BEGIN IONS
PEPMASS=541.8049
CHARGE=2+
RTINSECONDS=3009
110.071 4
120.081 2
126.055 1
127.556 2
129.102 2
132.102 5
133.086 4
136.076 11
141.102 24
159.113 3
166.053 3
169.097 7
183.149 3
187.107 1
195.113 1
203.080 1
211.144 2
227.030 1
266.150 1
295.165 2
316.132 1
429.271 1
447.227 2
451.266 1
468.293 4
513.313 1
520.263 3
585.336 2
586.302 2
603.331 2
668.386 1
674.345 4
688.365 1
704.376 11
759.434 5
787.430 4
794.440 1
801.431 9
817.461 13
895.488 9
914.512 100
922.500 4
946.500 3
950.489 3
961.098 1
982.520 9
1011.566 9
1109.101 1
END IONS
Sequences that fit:
1. APPLTRPMSL	high
Modified residues: none; Molecular formula: C48H83N13O13S; Monoisotopic mass: 1081.5954 Da; Intensity explained: 65%; Source protein: NHS-like protein 3 (NHSL3, Q9P206); Location: 255-264; Observed mass: 1081.595 Da
Peak assignments:
y8: 914.51
a2: 141.10
y7: 817.46
y6: 704.38
y9: 1011.57
b2: 169.10
y1: 132.10
int. PLTR: 468.29
int. PL-CO: 183.15
int. PL: 211.14
y4: 447.23
y5: 603.33
y5-NH3: 586.30
int. PP: 195.11
b3: 266.15
int. PMS: 316.13

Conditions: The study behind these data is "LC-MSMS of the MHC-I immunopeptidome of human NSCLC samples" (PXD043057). Organism: Homo sapiens. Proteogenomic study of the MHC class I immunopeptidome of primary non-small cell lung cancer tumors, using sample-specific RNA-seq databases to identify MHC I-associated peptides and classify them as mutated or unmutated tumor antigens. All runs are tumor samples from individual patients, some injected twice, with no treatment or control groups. Sample conditions: material: lung tumor tissue; clinical group: non-small cell lung carcinoma; extract: MHC class I immunoprecipitation (W6/32), eluted peptides. A protease was not used on the sample before the peptides were measured. Instrument of acquisition: orbitrap.